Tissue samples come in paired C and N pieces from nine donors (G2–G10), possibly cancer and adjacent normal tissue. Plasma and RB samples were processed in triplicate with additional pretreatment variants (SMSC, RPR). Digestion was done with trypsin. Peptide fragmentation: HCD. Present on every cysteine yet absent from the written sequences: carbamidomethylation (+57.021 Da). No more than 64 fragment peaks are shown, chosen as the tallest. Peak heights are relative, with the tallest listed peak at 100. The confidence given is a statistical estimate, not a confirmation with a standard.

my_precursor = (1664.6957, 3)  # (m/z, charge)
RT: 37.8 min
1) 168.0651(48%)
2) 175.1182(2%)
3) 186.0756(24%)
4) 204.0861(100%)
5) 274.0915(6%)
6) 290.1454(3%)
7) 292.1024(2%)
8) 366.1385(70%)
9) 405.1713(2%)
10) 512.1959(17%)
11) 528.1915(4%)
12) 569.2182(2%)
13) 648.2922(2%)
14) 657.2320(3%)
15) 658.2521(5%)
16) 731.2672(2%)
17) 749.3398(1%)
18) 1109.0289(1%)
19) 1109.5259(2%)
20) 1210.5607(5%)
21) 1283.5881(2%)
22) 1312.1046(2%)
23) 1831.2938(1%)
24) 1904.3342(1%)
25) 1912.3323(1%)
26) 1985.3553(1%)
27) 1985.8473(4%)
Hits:
1. SLGSGGSVSQLFSNFTGSVDDR, glycosylated (about 2774 Da of glycan, composition uncertain), taking the precursor as the M+1 isotope peak (prob. 90%)
Measured neutral mass: 4991.065 Da
Peak assignments: 168.0651 = HexNAc-2H2O; 175.1182 = y1+; 186.0756 = HexNAc-H2O; 204.0861 = HexNAc; 274.0915 = NeuAc-H2O; 290.1454 = y2+; 292.1024 = NeuAc; 366.1385 = HexHexNAc; 405.1713 = y3+; 512.1959 = HexHexNAcFuc; 528.1915 = Hex2HexNAc; 648.2922 = y6+; 657.2320 = HexHexNAcNeuAc; 749.3398 = y7+; 1109.0289 = Y0++; 1109.5259 = Y0++ isotope; 1210.5607 = Y1++; 1283.5881 = Y1+Fuc++; 1312.1046 = Y2++